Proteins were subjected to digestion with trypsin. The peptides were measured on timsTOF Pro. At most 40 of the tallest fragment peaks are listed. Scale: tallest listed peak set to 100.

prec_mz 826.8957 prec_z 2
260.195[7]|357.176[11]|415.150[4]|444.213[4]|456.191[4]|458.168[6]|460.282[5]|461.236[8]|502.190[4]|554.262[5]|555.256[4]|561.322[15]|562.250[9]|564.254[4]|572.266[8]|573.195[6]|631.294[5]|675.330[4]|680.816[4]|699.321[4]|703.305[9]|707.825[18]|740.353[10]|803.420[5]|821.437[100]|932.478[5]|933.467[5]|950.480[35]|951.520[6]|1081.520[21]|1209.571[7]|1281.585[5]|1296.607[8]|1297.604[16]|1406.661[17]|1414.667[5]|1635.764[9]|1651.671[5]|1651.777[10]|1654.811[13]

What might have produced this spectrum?
DLQSQMEPYTAEIK
P(correct): 99%
Also possible: -

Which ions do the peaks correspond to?
* 821.437 = y7
* 950.480 = y8
* 1081.520 = y9
* 1406.661 = y12-18
* 561.322 = y5
* 357.176 = b3
* 703.305 = b6
* 562.250 = PYTAE internal
* 1296.607 = y11
* 572.266 = b5
* 1209.571 = y10
* 260.195 = y2
* 932.478 = y8-18
* 803.420 = y7-18
* 675.330 = PYTAEI internal

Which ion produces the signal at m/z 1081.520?
m/z 1081.520 is y9: the last 9 residues (MEPYTAEIK), charge 1+.

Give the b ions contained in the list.
b3, b5 and b6.

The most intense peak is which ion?
m/z 821.437 is y7: the last 7 residues (PYTAEIK), charge 1+.